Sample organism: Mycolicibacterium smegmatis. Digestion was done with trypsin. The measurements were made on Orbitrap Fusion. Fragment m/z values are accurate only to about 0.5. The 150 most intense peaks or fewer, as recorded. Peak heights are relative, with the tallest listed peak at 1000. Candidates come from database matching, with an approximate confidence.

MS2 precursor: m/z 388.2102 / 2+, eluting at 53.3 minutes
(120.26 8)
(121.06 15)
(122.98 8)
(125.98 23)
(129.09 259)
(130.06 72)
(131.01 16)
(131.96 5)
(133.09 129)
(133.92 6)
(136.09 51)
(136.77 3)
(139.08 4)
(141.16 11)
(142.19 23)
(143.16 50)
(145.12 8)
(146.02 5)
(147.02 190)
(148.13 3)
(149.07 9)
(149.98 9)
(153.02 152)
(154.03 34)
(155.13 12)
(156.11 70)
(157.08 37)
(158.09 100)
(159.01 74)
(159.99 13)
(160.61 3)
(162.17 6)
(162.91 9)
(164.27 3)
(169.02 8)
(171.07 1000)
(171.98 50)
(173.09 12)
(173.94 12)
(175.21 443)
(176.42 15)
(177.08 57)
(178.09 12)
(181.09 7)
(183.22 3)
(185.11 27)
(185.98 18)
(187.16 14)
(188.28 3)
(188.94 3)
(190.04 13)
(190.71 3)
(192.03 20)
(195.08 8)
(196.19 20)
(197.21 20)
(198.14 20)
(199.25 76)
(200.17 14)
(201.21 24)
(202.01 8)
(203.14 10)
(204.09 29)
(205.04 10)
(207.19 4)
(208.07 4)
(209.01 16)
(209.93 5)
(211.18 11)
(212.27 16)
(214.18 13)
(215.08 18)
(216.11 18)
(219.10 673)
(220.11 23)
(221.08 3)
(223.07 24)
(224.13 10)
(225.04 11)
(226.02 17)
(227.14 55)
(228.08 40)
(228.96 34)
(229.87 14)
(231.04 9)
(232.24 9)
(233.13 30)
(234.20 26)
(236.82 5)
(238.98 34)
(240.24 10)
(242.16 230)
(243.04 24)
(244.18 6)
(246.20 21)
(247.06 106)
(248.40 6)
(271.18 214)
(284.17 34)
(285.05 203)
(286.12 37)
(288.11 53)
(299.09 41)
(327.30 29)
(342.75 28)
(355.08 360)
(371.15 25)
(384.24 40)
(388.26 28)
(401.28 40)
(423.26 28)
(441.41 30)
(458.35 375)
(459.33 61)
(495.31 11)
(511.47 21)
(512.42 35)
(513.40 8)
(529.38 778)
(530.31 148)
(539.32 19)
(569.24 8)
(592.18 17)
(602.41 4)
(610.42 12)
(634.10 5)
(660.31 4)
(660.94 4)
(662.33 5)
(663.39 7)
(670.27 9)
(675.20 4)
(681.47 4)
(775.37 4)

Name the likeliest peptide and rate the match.
1) DMAGLLR (0.99)

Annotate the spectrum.
y1-NH3 (158.09), y1 (175.21), a2 (219.10), b2 (247.06), y2-NH3 (271.18), y3-NH3 (384.24), y3 (401.28), y4-NH3 (441.41), y4 (458.35), y4 isotope (459.33), y5-NH3 (512.42), y5-NH3 isotope (513.40), y5 (529.38), y5 isotope (530.31)

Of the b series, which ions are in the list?
b2.

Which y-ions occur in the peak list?
y1, y3, y4 and y5.

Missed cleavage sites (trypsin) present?
It has none.